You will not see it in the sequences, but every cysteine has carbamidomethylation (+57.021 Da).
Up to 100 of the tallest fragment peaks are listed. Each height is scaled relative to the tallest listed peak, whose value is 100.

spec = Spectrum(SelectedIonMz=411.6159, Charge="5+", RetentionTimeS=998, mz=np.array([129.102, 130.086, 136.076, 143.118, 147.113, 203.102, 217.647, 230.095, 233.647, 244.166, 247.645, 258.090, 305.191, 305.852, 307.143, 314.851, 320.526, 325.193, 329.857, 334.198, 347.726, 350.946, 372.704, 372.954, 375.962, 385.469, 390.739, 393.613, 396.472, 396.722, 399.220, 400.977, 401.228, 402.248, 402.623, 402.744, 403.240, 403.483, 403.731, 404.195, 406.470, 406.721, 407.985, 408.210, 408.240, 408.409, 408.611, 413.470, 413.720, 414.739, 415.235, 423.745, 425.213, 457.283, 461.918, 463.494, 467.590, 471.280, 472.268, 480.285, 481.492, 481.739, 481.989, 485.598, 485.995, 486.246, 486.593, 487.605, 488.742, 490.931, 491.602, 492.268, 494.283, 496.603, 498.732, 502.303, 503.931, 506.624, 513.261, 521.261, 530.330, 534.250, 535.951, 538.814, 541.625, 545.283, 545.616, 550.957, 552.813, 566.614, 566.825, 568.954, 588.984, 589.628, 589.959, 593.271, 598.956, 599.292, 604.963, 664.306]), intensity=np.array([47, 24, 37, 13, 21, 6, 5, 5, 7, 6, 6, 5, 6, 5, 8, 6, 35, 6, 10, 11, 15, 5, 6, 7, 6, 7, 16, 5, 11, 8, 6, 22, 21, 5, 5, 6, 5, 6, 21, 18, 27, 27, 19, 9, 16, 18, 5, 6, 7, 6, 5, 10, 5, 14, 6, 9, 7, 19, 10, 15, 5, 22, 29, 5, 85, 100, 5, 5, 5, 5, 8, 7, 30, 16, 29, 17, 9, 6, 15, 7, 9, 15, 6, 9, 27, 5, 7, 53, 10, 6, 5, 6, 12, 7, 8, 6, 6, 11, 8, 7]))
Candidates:
#1 LSRHVRTHAGERSYPCK	very strong, 99%
Modified residues: only the fixed ones | Formula: C86H140N32O25S | Monoisotopic mass: 2053.0388 Da | Precursor error: +2.1 ppm | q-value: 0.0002 | Protein match: RE1-silencing transcription factor-like isoform X4 (LOC113493546, A0A7E5VGK3) | Measured neutral mass: 2053.043 Da
Annotation:
147.113  y1
307.143  y2
404.195  y3
498.732  y8^2
534.250  y9^2
566.614  y14^3
494.283  b4
247.645  b4^2
329.857  b8^3
467.590  b12^3
496.603  b13^3
550.957  b14^3
129.102  y1-18
130.086  y1-17
408.210  prec-17^5
136.076  imm(Y)
408.409  prec-17^5 13C
408.611  prec-17^5 13C2

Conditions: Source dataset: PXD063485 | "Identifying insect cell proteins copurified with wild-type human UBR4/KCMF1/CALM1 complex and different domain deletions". The sample analysed here came from Trichoplusia ni. Cleavage enzyme: trypsin. Spectra were acquired by HCD fragmentation; the instrument was Orbitrap Exploris 480.